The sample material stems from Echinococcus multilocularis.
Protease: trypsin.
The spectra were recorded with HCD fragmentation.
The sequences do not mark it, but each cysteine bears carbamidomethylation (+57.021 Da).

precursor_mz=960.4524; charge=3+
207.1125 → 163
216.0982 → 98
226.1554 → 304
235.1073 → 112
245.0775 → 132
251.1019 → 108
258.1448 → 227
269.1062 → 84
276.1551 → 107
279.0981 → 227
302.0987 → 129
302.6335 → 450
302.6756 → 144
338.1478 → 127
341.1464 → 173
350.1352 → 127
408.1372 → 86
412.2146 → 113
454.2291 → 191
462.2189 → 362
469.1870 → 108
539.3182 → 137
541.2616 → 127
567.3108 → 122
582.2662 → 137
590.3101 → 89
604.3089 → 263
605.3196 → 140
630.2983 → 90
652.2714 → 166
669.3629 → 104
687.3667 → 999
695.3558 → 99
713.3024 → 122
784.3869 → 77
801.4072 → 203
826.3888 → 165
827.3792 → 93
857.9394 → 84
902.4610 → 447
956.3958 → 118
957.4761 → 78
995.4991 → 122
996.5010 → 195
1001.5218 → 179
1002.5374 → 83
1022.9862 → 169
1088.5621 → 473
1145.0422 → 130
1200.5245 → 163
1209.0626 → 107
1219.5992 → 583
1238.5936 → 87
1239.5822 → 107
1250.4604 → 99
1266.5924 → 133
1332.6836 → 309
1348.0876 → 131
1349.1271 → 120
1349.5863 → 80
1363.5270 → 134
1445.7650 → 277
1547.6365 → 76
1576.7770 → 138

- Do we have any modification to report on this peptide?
  None to report.

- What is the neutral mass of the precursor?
  Result 2878.335 Da; calc: (m/z − 1.00728) × 3.

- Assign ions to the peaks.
  y2 = 276.1551, y4 = 462.2189, y5 = 590.3101, y6 = 687.3667, y7 = 801.4072, y8 = 902.4610, y9 = 1001.5218, y10 = 1088.5621, y11 = 1219.5992, y12 = 1332.6836, y13 = 1445.7650, y14 = 1576.7770, y17 2+ = 957.4761, y18 2+ = 1022.9862, y21 2+ = 1209.0626, y22 2+ = 1266.5924, y23 2+ = 1348.0876, b11 2+ = 652.2714, b13 = 1547.6365, y2-H2O = 258.1448, y6-H2O = 669.3629, y7-NH3 = 784.3869, int. AY-CO = 207.1125, int. TN = 216.0982, int. PK = 226.1554, int. AY = 235.1073, int. DE = 245.0775, int. YD-CO = 251.1019, int. HM = 269.1062, int. YD = 279.0981, int. DEG = 302.0987, int. AEH = 338.1478, int. AYD = 350.1352, int. YDE = 408.1372, int. MAEH = 469.1870, int. PKGEE = 541.2616

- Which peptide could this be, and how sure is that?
  * IAYDEGWMAEHMLIMSVTNPKGEEK (very high)

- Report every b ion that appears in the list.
  b11 and b13.

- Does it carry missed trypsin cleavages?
  1; cleavage was missed after K21.

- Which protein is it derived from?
  phosphoenolpyruvate carboxykinase (GTP) (I3NX80), residues 276 to 300 (other genes whose proteins hold it: 2).

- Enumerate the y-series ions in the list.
  y2, y4, y5, y6, y7, y8, y9, y10, y11, y12, y13, y14, y17, y18, y21, y22 and y23.